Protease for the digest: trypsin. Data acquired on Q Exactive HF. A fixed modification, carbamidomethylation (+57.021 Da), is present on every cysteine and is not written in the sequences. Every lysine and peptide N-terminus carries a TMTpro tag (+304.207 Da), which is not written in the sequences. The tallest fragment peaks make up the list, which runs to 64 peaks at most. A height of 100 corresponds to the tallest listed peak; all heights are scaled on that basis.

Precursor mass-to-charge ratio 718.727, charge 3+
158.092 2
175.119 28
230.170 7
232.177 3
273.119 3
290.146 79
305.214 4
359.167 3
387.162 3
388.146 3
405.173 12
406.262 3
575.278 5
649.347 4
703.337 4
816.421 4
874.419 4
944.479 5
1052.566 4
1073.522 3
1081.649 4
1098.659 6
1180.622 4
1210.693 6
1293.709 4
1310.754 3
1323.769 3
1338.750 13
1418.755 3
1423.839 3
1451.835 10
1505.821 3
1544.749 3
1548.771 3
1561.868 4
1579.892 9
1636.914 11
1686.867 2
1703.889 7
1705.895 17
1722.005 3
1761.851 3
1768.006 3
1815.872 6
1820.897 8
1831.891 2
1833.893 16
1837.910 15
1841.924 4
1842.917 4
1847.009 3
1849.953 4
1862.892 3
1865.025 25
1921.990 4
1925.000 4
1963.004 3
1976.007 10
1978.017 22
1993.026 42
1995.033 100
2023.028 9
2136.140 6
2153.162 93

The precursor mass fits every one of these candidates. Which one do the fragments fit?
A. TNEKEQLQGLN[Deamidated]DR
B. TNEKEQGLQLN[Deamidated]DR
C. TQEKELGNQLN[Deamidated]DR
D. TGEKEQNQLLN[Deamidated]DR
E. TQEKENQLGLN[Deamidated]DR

The answer is A. Series b and y, matched ions: 18 for A, 14 for B, 6 for C, 6 for D and 10 for E.

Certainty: 99%
Assignments: y1-NH3+ 158.09 | y1+ 175.12 | y2-NH3+ 273.12 | y2+ 290.15 | intact tag 305.21 | y3-H2O+ 387.16 | y3-NH3+ 388.15 | y3+ 405.17 | b1+ 406.26 | y5+ 575.28 | b3+ 649.35 | y6+ 703.34 | y7+ 816.42 | y8+ 944.48 | y9+ 1073.52 | b4+ 1081.65 | b5+ 1210.69 | a6+ 1310.75 | b6+ 1338.75 | a7+ 1423.84 | b7+ 1451.84 | y10+ 1505.82 | b8-H2O+ 1561.87 | b8+ 1579.89 | b9+ 1636.91 | b11-H2O+ 1847.01 | b11+ 1865.03